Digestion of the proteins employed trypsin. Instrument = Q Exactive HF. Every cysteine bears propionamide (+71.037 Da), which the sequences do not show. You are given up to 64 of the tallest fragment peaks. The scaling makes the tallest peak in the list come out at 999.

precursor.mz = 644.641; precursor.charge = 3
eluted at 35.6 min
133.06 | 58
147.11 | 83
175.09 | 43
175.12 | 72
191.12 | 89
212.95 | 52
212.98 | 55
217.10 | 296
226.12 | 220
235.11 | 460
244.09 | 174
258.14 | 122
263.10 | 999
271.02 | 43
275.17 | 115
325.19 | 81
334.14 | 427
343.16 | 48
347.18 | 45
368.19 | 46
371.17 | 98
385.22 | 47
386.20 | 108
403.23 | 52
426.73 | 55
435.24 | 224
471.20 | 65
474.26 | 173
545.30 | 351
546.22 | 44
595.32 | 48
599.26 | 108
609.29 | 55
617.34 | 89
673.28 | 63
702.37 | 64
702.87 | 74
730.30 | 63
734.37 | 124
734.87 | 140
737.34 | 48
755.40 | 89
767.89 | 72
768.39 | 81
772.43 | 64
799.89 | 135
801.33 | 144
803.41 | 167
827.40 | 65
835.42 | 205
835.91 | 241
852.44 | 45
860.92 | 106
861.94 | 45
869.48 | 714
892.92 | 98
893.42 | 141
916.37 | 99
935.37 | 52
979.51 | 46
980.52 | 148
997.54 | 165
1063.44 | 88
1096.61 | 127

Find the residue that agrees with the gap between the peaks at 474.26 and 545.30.
Taking the difference yields 71.04, in agreement with alanine (A), residue mass 71.04.

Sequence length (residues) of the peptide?
Length: 17 residues.

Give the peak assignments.
  147.11 y1
  226.12 internal QP
  235.11 a2
  258.14 y2-NH3
  263.10 b2
  275.17 y2
  325.19 internal VQP
  334.14 b3
  385.22 y3-H2O
  386.20 y3-NH3
  403.23 y3
  426.73 y8-NH3²⁺
  435.24 y8²⁺
  471.20 internal SM(ox)HV
  474.26 y4
  545.30 y5
  595.32 internal PQVAAQ
  617.34 y11²⁺
  702.37 y13-CH4SO²⁺
  702.87 y13-CH4SO²⁺+i
  734.37 y13²⁺
  734.87 y13²⁺+i
  755.40 y7-NH3
  767.89 y14-CH4SO²⁺
  768.39 y14-CH4SO²⁺+i
  772.43 y7
  799.89 y14²⁺
  803.41 y15-CH4SO²⁺
  835.42 y15²⁺
  852.44 y8-NH3
  860.92 y16-CH4SO²⁺
  869.48 y8
  892.92 y16²⁺
  893.42 y16²⁺+i
  935.37 b8
  980.52 y9-NH3
  997.54 y9
  1063.44 b9
  1096.61 y10

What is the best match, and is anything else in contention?
1) FDAMSM(ox)HVQPQVAAQQK (98%)